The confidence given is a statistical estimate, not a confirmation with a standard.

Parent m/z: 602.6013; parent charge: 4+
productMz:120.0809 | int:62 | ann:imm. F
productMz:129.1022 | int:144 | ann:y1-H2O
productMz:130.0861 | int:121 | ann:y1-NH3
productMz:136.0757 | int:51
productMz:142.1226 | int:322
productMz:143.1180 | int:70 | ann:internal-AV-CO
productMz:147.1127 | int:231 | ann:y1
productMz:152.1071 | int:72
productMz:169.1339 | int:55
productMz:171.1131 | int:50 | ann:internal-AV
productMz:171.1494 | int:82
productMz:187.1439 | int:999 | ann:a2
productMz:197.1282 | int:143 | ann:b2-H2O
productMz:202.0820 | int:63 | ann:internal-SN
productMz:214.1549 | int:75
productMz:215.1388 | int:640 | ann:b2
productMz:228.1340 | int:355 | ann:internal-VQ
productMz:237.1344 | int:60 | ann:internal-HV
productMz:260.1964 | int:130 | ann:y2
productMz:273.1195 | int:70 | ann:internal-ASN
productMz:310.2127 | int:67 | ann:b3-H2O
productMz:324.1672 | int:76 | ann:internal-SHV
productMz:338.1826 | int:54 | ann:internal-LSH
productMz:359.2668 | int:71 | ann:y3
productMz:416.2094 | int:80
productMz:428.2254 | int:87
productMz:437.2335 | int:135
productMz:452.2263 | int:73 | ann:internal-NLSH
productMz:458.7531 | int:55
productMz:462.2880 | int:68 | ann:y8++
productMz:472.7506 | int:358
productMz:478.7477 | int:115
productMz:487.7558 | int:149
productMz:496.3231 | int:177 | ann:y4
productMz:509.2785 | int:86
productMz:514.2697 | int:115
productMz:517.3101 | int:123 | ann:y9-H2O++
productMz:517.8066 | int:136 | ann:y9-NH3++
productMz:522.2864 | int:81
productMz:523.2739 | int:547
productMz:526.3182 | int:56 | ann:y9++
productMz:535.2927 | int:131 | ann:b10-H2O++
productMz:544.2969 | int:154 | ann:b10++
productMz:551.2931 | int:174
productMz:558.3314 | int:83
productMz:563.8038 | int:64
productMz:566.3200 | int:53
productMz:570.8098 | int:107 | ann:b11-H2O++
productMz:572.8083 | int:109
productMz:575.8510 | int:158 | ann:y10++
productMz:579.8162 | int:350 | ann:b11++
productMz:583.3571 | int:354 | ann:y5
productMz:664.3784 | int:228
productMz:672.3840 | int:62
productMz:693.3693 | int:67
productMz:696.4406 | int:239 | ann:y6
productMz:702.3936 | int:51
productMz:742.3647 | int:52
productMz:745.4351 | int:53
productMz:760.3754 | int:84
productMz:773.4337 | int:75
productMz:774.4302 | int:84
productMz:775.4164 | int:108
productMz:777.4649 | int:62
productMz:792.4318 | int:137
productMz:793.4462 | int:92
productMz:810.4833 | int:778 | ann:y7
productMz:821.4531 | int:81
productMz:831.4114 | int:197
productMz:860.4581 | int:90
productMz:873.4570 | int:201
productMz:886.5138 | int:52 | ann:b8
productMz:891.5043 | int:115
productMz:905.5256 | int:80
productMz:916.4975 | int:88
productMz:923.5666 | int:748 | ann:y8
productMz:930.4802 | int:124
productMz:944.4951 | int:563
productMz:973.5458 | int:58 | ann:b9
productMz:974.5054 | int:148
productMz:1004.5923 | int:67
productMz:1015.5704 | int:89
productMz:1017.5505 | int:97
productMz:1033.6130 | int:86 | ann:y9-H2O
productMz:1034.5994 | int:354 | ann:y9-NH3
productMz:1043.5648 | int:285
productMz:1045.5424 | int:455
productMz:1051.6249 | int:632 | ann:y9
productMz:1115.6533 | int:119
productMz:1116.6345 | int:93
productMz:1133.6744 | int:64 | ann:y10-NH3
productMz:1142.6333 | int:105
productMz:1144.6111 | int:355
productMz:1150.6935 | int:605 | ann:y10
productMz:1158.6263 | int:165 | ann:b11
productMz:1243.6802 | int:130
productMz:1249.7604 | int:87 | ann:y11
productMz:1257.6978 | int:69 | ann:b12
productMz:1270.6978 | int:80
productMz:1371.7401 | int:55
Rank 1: ITISRPFASNAVVQINLSHVLK
Est. probability: 0.99
Modified residues: none
Precursor error: +0.6 ppm
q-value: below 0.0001
Organism: Trichoplusia ni
Order not fixed by the main ion series: I1-T2, I3-A8

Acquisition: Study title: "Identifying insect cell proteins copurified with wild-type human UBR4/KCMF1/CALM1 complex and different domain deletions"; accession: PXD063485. Origin (species): Trichoplusia ni. The proteins had been digested by trypsin. The instrument was Orbitrap Exploris 480, and the fragmentation method was HCD.